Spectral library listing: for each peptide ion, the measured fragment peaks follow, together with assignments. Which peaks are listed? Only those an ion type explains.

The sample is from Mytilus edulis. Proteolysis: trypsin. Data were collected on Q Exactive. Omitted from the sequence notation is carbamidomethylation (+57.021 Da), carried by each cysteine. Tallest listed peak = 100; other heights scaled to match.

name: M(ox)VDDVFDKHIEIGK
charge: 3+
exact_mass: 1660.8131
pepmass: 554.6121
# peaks
[120.08,78] "imm F"
[129.10,100] "y1-H2O"
[130.09,34] "y1-NH3"
[147.11,50] "y1"
[183.11,15] "b2-CH4SO"
[186.12,17] "y2-H2O"
[187.11,19] "y2-NH3"
[204.13,52] "y2"
[219.12,58] "a2"
[317.22,24] "y3"
[330.13,20] "internal-VDD"
[348.70,19] "y6 2+"
[362.18,9] "internal-HIE-H2O"
[380.19,12] "internal-HIE"
[412.75,14] "y7 2+"
[428.25,8] "y4-H2O"
[446.26,22] "y4"
[512.23,7] "b5-CH4SO"
[543.80,17] "y9 2+"
[559.35,27] "y5"
[593.33,16] "y10 2+"
[696.41,34] "y6"
[699.36,8] "y12-H2O 2+"
[708.36,28] "y12 2+"
[939.53,7] "y8"
[948.42,19] "b8-H2O"
[1086.59,21] "y9"
Confidence: 0.99

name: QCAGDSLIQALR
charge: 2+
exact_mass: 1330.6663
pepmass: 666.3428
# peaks
[101.07,19] "a1"
[175.12,58] "y1"
[271.09,13] "b2-H2O"
[272.07,41] "b2-NH3"
[288.20,12] "y2"
[289.10,20] "b2"
[343.11,29] "b3-NH3"
[359.24,21] "y3"
[470.27,12] "y4-NH3"
[487.30,41] "y4"
[514.17,16] "b5-H2O"
[600.38,42] "y5"
[657.34,72] "p-H2O 2+"
[713.46,23] "y6"
[800.50,87] "y7"
[915.52,27] "y8"
[972.55,77] "y9"
[1043.58,100] "y10"
[1203.60,15] "y11"
Confidence: 0.99

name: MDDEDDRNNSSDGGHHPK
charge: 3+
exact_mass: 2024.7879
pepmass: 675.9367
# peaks
[147.11,10] "y1"
[219.08,30] "a2"
[226.15,23] "y2-H2O"
[235.12,11] "internal-HP"
[244.17,100] "y2"
[247.07,47] "b2"
[275.12,10] "internal-HH"
[362.10,22] "b3"
[381.22,31] "y3"
[389.17,22] "internal-GGHH"
[632.33,57] "y6"
[653.30,9] "y12 2+"
[710.81,25] "y13 2+"
[747.35,28] "y7"
[768.33,23] "y14 2+"
[832.85,20] "y15 2+"
[834.38,27] "y8"
[881.86,24] "y16-NH3 2+"
[890.37,71] "y16 2+"
[921.42,12] "y9"
[938.87,10] "y17-H2O 2+"
[939.37,34] "y17-NH3 2+"
[947.88,82] "y17 2+"
[1508.51,10] "b14"
Confidence: 0.99

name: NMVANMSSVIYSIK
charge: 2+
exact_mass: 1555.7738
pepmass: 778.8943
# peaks
[129.10,42] "y1-H2O"
[130.09,10] "y1-NH3"
[136.08,64] "imm Y"
[147.11,28] "y1"
[186.09,7] "internal-AN"
[201.12,18] "internal-SI"
[218.10,86] "a2"
[246.09,100] "b2"
[260.20,8] "y2"
[328.13,7] "b3-NH3"
[345.16,70] "b3"
[347.23,26] "y3"
[416.19,7] "b4"
[510.29,42] "y4"
[623.38,30] "y5"
[896.51,47] "y8"
[1027.55,28] "y9"
[1124.57,7] "y10-NH3"
[1141.59,36] "y10"
[1212.62,74] "y11"
[1311.68,33] "y12"
Confidence: 0.99